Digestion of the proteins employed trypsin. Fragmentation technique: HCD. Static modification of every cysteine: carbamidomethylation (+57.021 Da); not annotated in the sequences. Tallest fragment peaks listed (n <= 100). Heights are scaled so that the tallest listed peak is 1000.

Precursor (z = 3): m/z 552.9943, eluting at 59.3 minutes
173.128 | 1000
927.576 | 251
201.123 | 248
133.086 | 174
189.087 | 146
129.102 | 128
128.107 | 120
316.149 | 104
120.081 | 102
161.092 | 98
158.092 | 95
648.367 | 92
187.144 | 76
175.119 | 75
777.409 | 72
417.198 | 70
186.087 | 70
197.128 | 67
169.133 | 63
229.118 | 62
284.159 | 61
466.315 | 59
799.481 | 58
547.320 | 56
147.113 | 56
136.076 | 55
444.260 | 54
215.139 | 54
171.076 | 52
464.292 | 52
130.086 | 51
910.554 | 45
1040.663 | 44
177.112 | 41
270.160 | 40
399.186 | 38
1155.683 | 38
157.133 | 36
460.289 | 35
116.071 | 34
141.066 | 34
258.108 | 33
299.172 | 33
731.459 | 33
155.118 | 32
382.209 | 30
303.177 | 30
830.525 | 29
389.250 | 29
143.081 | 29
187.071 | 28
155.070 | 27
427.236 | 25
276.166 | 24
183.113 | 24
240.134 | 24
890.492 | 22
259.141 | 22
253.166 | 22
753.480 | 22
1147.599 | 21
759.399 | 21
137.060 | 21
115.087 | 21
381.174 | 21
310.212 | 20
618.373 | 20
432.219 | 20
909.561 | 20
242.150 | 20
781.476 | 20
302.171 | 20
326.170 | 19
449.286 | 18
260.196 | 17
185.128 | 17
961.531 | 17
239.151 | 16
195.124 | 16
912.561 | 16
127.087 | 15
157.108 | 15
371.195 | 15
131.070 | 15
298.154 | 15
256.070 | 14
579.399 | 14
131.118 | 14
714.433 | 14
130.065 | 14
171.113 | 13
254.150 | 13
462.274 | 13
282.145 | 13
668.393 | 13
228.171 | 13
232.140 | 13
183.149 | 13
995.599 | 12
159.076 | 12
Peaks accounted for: 129.102 is y1-18, 130.086 is y1-17, 147.113 is y1, 173.128 is a2, 183.113 is b2-18, 201.123 is b2, 260.196 is y2, 284.159 is b3-18, 302.171 is b3, 310.212 is int LPV, 316.149 is int SLD, 326.170 is int DLP, 371.195 is b4-18, 417.198 is int TSLD, 444.260 is y3-18, 462.274 is y3, 464.292 is y7^2, 466.315 is int PVLR, 547.320 is p-17^3, 618.373 is y4, 714.433 is y5-17, 731.459 is y5, 781.476 is int PVLRW[Oxidation]L, 830.525 is y6, 910.554 is y7-17, 927.576 is y7, 1040.663 is y8, 1155.683 is y9
Call: TVTSLDLPVLRW[Oxidation]LK (90%)
Modified residues: oxidation on W12
Theoretical neutral mass: 1655.9610 Da
Precursor error: +0.0 ppm
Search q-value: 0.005
Observed mass: 1655.961 Da
Order taken from the database: T1-V2, S4-L5